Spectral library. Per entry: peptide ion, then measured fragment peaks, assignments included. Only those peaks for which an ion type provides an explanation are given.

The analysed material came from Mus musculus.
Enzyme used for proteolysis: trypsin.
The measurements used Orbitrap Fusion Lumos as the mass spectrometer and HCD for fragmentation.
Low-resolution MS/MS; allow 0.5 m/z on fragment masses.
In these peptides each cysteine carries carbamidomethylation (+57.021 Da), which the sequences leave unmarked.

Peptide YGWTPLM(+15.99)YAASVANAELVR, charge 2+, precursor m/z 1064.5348
- 159.1;354 [imm(W)]
- 175.1;290 [y1]
- 221.1;414 [b2]
- 407.1;279 [b3]
- 490.3;886 [b4-H2O]
- 508.2;326 [b4]
- 772.3;404 [y7]
- 811.3;999 [y15(2+)]
- 871.4;221 [y8]
- 958.4;523 [y9]
- 959.4;401 [y9 isotope]
- 1029.5;432 [y10]
- 1100.5;488 [y11]
- 1263.6;411 [y12]
- 1620.7;262 [y15]
Chance of being right: 99%

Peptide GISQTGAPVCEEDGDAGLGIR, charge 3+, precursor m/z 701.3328
- 171.1;185 [b2]
- 175.1;225 [y1]
- 345.2;410 [y3]
- 458.2;149 [y4]
- 486.2;210 [b10(2+)]
- 515.2;434 [y5]
- 586.3;444 [y6]
- 597.2;274 [b7-H2O]
- 598.3;437 [b7-NH3]
- 599.2;129 [b7-NH3 isotope]
- 615.2;443 [b7 or b12(2+)]
- 646.7;153 [y12(2+)]
- 744.8;999 [y14(2+)]
- 758.4;427 [y8]
- 793.3;123 [b9-H2O]
- 811.4;201 [b9]
- 873.4;639 [y9]
- 874.3;452 [y9 isotope]
- 1002.4;307 [y10]
- 1131.4;320 [y11]
- 1291.5;118 [y12]
Chance of being right: 99%

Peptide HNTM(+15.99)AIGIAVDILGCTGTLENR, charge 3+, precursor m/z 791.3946
- 266.1;204 [y4(2+)]
- 289.2;117 [y2]
- 427.7;124 [b8(2+)]
- 463.2;218 [b9(2+)]
- 512.7;124 [b10(2+)]
- 684.3;149 [b6]
- 689.3;193 [y6]
- 723.2;119 [b7-H2O]
- 750.9;228 [y14-H2O(2+)]
- 773.2;215 [y7-NH3]
- 774.2;118 [y7-NH3 isotope]
- 782.8;999 [b15-H2O(2+)]
- 854.4;310 [b8]
- 855.4;121 [b8 isotope]
- 925.4;194 [b9]
- 950.4;191 [y8]
- 989.4;190 [y9-H2O]
- 1007.4;733 [y9]
- 1008.4;289 [y9 isotope]
- 1024.5;110 [b10]
- 1061.4;117 [y20(2+)]
- 1103.4;282 [y10-NH3]
- 1104.4;180 [y10-NH3 isotope]
- 1120.4;202 [y10]
- 1121.3;118 [y10 isotope]
- 1139.5;327 [b11]
- 1140.4;217 [b11 isotope]
- 1252.5;234 [b12]
- 1253.6;135 [b12 isotope]
Chance of being right: 99%

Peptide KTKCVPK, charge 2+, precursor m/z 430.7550
- 129.1;196 [y1-H2O]
- 147.1;119 [y1]
- 202.1;91 [a2]
- 226.1;121 [y2-H2O]
- 230.1;118 [b2]
- 244.2;88 [y2]
- 330.2;163 [a3]
- 341.0;341 [b3-NH3]
- 343.0;999 [y3]
- 503.2;194 [y4]
- 617.3;47 [b5]
Chance of being right: 90%